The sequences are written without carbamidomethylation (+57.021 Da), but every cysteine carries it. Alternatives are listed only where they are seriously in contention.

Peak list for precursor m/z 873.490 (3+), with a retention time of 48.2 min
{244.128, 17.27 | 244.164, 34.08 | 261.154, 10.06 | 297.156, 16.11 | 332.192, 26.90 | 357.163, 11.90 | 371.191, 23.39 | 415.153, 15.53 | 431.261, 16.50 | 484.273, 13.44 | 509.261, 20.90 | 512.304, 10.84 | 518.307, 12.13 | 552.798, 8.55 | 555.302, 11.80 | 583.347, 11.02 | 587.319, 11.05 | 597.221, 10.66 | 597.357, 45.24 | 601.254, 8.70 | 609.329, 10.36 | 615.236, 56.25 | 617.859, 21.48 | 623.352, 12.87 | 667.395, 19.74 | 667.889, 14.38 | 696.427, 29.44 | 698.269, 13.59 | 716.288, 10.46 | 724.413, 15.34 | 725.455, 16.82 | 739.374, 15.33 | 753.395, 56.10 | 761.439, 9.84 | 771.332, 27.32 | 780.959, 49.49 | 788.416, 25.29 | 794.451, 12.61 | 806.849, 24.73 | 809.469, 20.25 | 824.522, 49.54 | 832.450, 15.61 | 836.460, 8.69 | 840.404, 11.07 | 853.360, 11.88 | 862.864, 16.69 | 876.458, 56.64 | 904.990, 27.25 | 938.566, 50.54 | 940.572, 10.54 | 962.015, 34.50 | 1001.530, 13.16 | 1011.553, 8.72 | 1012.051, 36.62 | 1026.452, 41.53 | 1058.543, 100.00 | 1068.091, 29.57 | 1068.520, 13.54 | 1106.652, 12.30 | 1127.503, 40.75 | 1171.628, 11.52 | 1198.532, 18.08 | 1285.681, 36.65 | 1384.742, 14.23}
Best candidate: KIAADLLVNPAQVNIGNVDELVANK
Confidence: 99%
Could also be: n/a
Elemental formula: C115H196N32O37
Bonds covered: 14 of 24
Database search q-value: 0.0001
Residues whose order the peaks leave open: K1-L7, N17-V18, D19-L21, N24-K25
Fragment annotation: 261.154 y2+, 332.192 y3+, 431.261 y4+, 788.416 y7+, 1001.530 y9+, 1058.543 y10+, 1171.628 y11+, 1285.681 y12+, 1384.742 y13+, 725.455 b7+, 824.522 b8+, 938.566 b9+, 518.307 b10++, 1106.652 b11+, 617.859 b12++, 667.395 b13++, 724.413 b14++, 780.959 b15++, 809.469 b16++, 244.128 y2-NH3+, 297.156 int PAQ, 371.191 int IAAD, 623.352 int PAQVNI

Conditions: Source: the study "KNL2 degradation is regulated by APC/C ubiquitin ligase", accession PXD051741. Sample: Arabidopsis thaliana. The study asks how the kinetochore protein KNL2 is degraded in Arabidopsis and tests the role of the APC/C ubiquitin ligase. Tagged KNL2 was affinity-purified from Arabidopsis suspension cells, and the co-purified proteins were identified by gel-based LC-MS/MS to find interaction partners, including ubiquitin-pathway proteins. The sample: extract: IgG bead affinity purification, in-gel tryptic digest. The digestion used trypsin. The experiment used maXis as its mass spectrometer.